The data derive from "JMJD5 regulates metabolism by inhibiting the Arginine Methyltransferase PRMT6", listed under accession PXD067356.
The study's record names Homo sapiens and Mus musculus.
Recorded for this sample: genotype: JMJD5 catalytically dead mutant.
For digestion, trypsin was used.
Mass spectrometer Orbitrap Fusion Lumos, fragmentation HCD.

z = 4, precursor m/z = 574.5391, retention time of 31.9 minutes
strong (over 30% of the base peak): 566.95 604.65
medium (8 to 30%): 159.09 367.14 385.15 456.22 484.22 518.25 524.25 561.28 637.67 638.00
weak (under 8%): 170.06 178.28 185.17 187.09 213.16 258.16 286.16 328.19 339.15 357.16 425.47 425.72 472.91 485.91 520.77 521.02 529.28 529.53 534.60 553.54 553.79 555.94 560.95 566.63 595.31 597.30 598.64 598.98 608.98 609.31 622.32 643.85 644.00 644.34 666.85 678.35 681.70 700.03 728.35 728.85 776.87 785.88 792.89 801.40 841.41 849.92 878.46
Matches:
  [-17.0265]-QSWVLPGEEANSRFRHRDK (prob. 0.90)
Chemical formula: C100H151N33O30 | Monoisotopic mass: 2294.1305 Da | Mass error: -1.4 ppm | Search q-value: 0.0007 | Precursor neutral mass: 2294.127 Da | Residues the ladder does not order: Q1-W3, G7-E9, A10-K19
Explained peaks: 566.95: y14+++, 604.65: y15+++, 484.22: b4, 638.00: y16+++ 13C, 456.22: a4, 385.15: b3, 159.09: immonium W, 637.67: y16+++, 367.14: b3-H2O, 849.92: y14++, 258.16: int WV-CO, 801.40: y13++, 357.16: a3, 534.60: y13+++, 185.17: int VL-CO, 841.41: y14-NH3++, 597.30: b5, 286.16: int WV, 643.85: y10++, 213.16: int VL